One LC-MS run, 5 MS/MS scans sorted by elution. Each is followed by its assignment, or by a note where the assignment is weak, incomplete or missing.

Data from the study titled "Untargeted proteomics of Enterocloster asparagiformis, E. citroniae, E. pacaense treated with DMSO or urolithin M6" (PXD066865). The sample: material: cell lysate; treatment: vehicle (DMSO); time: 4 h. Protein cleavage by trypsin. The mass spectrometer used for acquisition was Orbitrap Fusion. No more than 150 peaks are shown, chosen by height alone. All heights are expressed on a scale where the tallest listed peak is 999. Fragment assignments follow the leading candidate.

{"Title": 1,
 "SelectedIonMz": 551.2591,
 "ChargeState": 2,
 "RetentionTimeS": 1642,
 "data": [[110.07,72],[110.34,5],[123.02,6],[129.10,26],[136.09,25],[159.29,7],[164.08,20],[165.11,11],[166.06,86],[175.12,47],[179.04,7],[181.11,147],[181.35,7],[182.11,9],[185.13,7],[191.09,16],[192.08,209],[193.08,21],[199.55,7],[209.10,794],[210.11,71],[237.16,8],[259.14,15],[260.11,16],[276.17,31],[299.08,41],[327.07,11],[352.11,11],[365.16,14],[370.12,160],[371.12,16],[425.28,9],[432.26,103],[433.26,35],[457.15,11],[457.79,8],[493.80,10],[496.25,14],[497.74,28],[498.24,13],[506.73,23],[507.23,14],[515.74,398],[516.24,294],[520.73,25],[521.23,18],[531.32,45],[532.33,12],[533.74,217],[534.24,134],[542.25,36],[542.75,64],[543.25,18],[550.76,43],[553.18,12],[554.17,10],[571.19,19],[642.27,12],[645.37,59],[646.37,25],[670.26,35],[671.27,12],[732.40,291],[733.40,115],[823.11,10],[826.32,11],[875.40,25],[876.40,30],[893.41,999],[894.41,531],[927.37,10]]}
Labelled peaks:
| m/z | ion |
|---|---|
| 110.07 | Imm-H |
| 175.12 | y(1) |
| 181.11 | a(2) |
| 182.11 | a(2) isotope |
| 191.09 | b(2)-18 |
| 209.10 | b(2) |
| 210.11 | b(2) isotope |
| 259.14 | y(2)-17 |
| 276.17 | y(2) |
| 299.08 | internal HC[+58.0055] |
| 352.11 | b(3)-18 |
| 370.12 | b(3) |
| 371.12 | b(3) isotope |
| 432.26 | y(4) |
| 433.26 | y(4) isotope |
| 457.15 | b(4) |
| 506.73 | y(9)-18(2+) |
| 507.23 | y(9)-18(2+) isotope |
| 515.74 | y(9)(2+) |
| 516.24 | y(9)(2+) isotope |
| 531.32 | y(5) |
| 542.25 | precursor-18(2+) |
| 553.18 | b(5)-18 |
| 571.19 | b(5) |
| 642.27 | a(6) |
| 645.37 | y(6) |
| 646.37 | y(6) isotope |
| 670.26 | b(6) |
| 671.27 | b(6) isotope |
| 732.40 | y(7) |
| 733.40 | y(7) isotope |
| 875.40 | y(8)-18 |
| 893.41 | y(8) |
| 894.41 | y(8) isotope |
Candidates: {"AHC[+58.0055]SNVGVTR": "90%"}

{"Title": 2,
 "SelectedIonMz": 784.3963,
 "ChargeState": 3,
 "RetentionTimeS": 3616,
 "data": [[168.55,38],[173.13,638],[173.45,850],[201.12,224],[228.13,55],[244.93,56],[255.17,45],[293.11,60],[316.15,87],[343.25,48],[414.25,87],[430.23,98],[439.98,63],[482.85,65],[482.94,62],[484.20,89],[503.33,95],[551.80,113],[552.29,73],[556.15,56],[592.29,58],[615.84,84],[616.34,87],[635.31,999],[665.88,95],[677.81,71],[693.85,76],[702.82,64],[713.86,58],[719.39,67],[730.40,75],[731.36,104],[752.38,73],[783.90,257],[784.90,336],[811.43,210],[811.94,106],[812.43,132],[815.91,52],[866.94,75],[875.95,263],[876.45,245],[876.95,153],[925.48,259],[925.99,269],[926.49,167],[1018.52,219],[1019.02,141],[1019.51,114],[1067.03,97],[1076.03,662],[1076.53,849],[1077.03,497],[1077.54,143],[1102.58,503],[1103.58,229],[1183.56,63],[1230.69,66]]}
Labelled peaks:
| m/z | ion |
|---|---|
| 173.13 | a(2) |
| 201.12 | b(2) |
| 293.11 | internal EY |
| 316.15 | b(3) |
| 484.20 | b(5)-18 |
| 503.33 | y(4) |
| 551.80 | y(10)(2+) |
| 615.84 | y(11)(2+) |
| 616.34 | y(11)(2+) isotope |
| 811.43 | y(14)(2+) |
| 811.94 | y(14)(2+) isotope |
| 866.94 | y(15)-18(2+) |
| 875.95 | y(15)(2+) |
| 876.45 | y(15)(2+) isotope |
| 876.95 | y(15)(2+) 2nd isotope |
| 925.48 | y(16)(2+) |
| 925.99 | y(16)(2+) isotope |
| 926.49 | y(16)(2+) 2nd isotope |
| 1018.52 | y(18)(2+) |
| 1019.02 | y(18)(2+) isotope |
| 1067.03 | y(19)-18(2+) |
| 1076.03 | y(19)(2+) |
| 1076.53 | y(19)(2+) isotope |
| 1077.03 | y(19)(2+) 2nd isotope |
| 1077.54 | y(19)(2+) 3rd isotope |
| 1102.58 | y(10) |
| 1103.58 | y(10) isotope |
| 1230.69 | y(11) |
Candidates: {"TVDGEVEYEVKPGTQTDTKVR": "90%"}
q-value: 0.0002

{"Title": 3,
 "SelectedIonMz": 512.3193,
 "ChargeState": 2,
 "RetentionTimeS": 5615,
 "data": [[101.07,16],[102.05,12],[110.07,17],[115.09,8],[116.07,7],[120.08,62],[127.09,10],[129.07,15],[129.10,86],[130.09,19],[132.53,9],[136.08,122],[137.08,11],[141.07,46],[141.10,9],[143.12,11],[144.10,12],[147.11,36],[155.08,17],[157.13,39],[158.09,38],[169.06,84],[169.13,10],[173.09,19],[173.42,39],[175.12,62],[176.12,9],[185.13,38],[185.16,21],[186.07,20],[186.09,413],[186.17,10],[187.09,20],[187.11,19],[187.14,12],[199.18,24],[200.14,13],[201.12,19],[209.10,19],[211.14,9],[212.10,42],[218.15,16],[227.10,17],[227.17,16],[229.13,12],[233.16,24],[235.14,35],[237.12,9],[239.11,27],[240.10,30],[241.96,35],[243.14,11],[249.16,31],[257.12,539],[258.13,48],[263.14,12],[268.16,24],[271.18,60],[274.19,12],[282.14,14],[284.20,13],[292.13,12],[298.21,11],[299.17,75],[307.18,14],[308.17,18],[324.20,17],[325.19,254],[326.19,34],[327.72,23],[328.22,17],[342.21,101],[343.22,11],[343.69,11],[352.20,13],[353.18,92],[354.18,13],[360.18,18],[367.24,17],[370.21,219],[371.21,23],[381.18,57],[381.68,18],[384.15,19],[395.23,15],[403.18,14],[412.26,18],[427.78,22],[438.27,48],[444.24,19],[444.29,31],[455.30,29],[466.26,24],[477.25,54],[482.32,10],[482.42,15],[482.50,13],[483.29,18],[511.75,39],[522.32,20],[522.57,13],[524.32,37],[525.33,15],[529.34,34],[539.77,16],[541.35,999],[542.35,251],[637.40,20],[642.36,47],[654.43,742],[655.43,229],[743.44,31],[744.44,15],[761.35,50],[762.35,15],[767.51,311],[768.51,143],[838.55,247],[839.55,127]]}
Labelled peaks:
| m/z | ion |
|---|---|
| 127.09 | internal PG-28 |
| 155.08 | internal PG |
| 157.13 | internal AI-28 |
| 158.09 | a(2) |
| 169.06 | b(2)-17 |
| 175.12 | y(1) |
| 176.12 | y(1) isotope |
| 185.13 | internal AI |
| 186.09 | b(2) |
| 187.09 | b(2) isotope |
| 199.18 | internal IL-28 |
| 211.14 | internal LP |
| 227.17 | internal IL |
| 229.13 | a(3) |
| 239.11 | b(3)-18 |
| 240.10 | b(3)-17 |
| 257.12 | b(3) |
| 258.13 | b(3) isotope |
| 268.16 | internal LPG |
| 271.18 | y(5)(2+) |
| 274.19 | y(2) |
| 298.21 | internal AIL |
| 299.17 | internal NAI |
| 327.72 | y(6)(2+) |
| 328.22 | y(6)(2+) isotope |
| 342.21 | a(4) |
| 343.22 | a(4) isotope |
| 352.20 | b(4)-18 |
| 353.18 | b(4)-17 |
| 354.18 | b(4)-17 isotope |
| 367.24 | internal PGLV |
| 370.21 | b(4) |
| 371.21 | b(4) isotope |
| 412.26 | internal NAIL |
| 444.29 | y(4) |
| 455.30 | a(5) |
| 466.26 | b(5)-17 |
| 483.29 | b(5) |
| 524.32 | y(5)-17 |
| 525.33 | y(5)-17 isotope |
| 541.35 | y(5) |
| 542.35 | y(5) isotope |
| 637.40 | y(6)-17 |
| 654.43 | y(6) |
| 655.43 | y(6) isotope |
| 767.51 | y(7) |
| 768.51 | y(7) isotope |
| 838.55 | y(8) |
| 839.55 | y(8) isotope |
Candidates: {"ANAILPGLVR": "99%"}
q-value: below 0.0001

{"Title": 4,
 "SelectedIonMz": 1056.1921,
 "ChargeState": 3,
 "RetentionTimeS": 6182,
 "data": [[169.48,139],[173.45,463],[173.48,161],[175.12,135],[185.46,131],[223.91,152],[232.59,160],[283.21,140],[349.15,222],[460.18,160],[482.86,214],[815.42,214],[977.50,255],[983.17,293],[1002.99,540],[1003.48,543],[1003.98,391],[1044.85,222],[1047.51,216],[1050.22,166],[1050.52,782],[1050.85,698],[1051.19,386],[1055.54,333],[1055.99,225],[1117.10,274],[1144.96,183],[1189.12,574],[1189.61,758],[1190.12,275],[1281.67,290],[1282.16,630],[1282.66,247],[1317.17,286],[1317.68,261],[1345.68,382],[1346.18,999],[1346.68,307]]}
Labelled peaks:
| m/z | ion |
|---|---|
| 175.12 | y(1) |
| 349.15 | b(3) |
| 460.18 | b(4)-17 |
| 1050.52 | precursor-17(3+) |
| 1050.85 | precursor-17(3+) isotope |
| 1051.19 | precursor-17(3+) 2nd isotope |
| 1117.10 | y(20)(2+) |
| 1189.12 | y(22)(2+) |
| 1189.61 | y(22)(2+) isotope |
| 1190.12 | y(22)(2+) 2nd isotope |
| 1281.67 | y(24)(2+) |
| 1282.16 | y(24)(2+) isotope |
| 1282.66 | y(24)(2+) 2nd isotope |
| 1317.17 | y(25)(2+) |
| 1317.68 | y(25)(2+) isotope |
| 1345.68 | y(26)(2+) |
| 1346.18 | y(26)(2+) isotope |
| 1346.68 | y(26)(2+) 2nd isotope |
Candidates: {"YGQQGAGQGSGTTFRPGANKESINIPDFLR": "60%"}

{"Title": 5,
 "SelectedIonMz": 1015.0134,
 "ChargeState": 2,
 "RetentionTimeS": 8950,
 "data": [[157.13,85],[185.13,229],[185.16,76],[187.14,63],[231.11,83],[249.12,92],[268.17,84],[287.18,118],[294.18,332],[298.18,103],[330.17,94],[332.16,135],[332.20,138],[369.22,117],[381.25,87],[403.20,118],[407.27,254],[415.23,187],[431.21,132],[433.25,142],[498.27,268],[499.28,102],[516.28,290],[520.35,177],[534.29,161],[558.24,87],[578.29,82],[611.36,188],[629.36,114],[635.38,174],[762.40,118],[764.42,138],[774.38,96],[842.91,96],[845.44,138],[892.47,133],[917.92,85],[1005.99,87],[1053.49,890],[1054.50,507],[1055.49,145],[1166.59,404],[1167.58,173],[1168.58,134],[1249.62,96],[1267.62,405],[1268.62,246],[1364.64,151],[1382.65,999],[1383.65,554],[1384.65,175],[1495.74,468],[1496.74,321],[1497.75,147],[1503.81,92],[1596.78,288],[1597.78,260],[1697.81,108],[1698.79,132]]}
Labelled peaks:
| m/z | ion |
|---|---|
| 157.13 | a(2) |
| 185.13 | b(2) |
| 231.11 | internal FT-18 |
| 249.12 | internal FT |
| 294.18 | y(2) |
| 330.17 | internal TLD |
| 332.20 | b(3) |
| 407.27 | y(3) |
| 415.23 | b(4)-18 |
| 431.21 | internal TTLD |
| 433.25 | b(4) |
| 516.28 | b(5)-18 |
| 520.35 | y(4) |
| 534.29 | b(5) |
| 629.36 | b(6)-18 |
| 635.38 | y(5) |
| 762.40 | b(7) |
| 764.42 | y(6) |
| 845.44 | b(8)-18 |
| 892.47 | y(7) |
| 1005.99 | precursor-18(2+) |
| 1053.49 | y(8) |
| 1054.50 | y(8) isotope |
| 1166.59 | y(9) |
| 1249.62 | y(10)-18 |
| 1267.62 | y(10) |
| 1268.62 | y(10) isotope |
| 1364.64 | y(11)-18 |
| 1382.65 | y(11) |
| 1383.65 | y(11) isotope |
| 1384.65 | y(11) 2nd isotope |
| 1495.74 | y(12) |
| 1496.74 | y(12) isotope |
| 1497.75 | y(12) 2nd isotope |
| 1596.78 | y(13) |
| 1597.78 | y(13) isotope |
| 1697.81 | y(14) |
Candidates: {"LAFTTLDTLC[+58.0055]QEDLLFK": "90%"}
Species: Enterocloster hominis